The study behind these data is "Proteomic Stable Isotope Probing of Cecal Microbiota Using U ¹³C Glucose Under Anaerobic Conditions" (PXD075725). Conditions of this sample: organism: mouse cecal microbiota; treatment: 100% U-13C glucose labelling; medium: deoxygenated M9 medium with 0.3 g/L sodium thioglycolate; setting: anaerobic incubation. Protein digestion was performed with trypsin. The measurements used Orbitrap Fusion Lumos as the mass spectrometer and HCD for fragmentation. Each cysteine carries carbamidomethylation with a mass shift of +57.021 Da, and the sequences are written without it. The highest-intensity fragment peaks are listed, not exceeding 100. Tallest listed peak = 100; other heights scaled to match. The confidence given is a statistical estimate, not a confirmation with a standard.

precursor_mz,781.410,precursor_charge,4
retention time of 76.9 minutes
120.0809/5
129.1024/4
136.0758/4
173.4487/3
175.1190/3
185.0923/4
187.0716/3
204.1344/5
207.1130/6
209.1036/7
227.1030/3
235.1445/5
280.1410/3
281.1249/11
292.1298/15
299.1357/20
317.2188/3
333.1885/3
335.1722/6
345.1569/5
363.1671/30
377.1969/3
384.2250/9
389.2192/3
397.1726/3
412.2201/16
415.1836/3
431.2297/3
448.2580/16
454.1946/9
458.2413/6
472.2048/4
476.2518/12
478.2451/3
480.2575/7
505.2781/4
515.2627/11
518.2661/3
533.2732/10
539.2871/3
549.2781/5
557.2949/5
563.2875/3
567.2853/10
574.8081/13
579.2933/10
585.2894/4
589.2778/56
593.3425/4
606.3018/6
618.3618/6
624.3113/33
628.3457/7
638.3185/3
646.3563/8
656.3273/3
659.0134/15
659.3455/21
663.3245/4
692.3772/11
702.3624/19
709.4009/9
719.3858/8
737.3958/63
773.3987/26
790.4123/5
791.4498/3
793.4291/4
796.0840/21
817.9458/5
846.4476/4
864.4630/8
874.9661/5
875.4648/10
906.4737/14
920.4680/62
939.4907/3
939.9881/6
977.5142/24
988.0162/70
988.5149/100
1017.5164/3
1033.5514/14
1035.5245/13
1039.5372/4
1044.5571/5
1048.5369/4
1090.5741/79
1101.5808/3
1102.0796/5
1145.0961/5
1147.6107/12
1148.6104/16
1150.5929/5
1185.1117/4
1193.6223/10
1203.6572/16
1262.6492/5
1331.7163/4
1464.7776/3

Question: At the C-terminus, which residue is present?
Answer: It is lysine (K).

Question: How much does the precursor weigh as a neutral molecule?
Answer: Mass (neutral) 3121.611 Da, computed as (m/z − 1.00728) × 4.

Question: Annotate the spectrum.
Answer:
m/z 204.1344: y2 +GK
m/z 317.2188: y3 +L
m/z 448.2580: y4 +M
m/z 563.2875: y5 +D
m/z 1048.5369: y9
m/z 1147.6107: y10 +V
m/z 1464.7776: y13 +GFL
m/z 817.9458: y15++ +GL
m/z 874.9661: y16++ +N
m/z 939.4907: y17++ +E
m/z 988.0162: y18++ +P
m/z 659.0134: y18+++
m/z 1044.5571: y19++ +L
m/z 1101.5808: y20++ +N
m/z 1145.0961: y21++ +S
m/z 1193.6223: y22++ +P
m/z 796.0840: y22+++
m/z 209.1036: b2 +AH
m/z 280.1410: b3 +A
m/z 567.2853: b6 +STV
m/z 624.3113: b7 +G
m/z 737.3958: b8 +I
m/z 1035.5245: b11 +PSN
m/z 518.2661: b11++
m/z 1148.6104: b12 +L
m/z 574.8081: b12++
m/z 988.5149: b20++
m/z 129.1024: y1-H2O
m/z 431.2297: y4-NH3
m/z 1185.1117: y22-NH3++
m/z 549.2781: b6-H2O
m/z 606.3018: b7-H2O
m/z 719.3858: b8-H2O
m/z 1017.5164: b11-H2O
m/z 709.4009: a8
m/z 185.0923: internal PS
m/z 227.1030: internal PE
m/z 281.1249: internal PSN-H2O
m/z 299.1357: internal PSN
m/z 412.2201: internal IPSN
m/z 638.3185: internal PSNLPE
m/z 120.0809: imm F
m/z 659.3455: y18+++ isotope
m/z 939.9881: y17++ isotope
m/z 1102.0796: y20++ isotope

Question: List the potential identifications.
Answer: AHASTVGIPSNLPENGLGFLVEKEVDMLGK, probability 99%
Probable co-eluting peptide: EGLDGLADVITTMAR, 2+, precursor 781.40. Ions: y1 175.1190, b2 187.0716, y3 377.1969, b4 415.1836, b5 472.2048, y4 478.2451, y5 579.2933, b6 585.2894, b7 656.3273, y6 692.3772, y7 791.4498, y8 906.4737, y9 977.5142, y12 1262.6492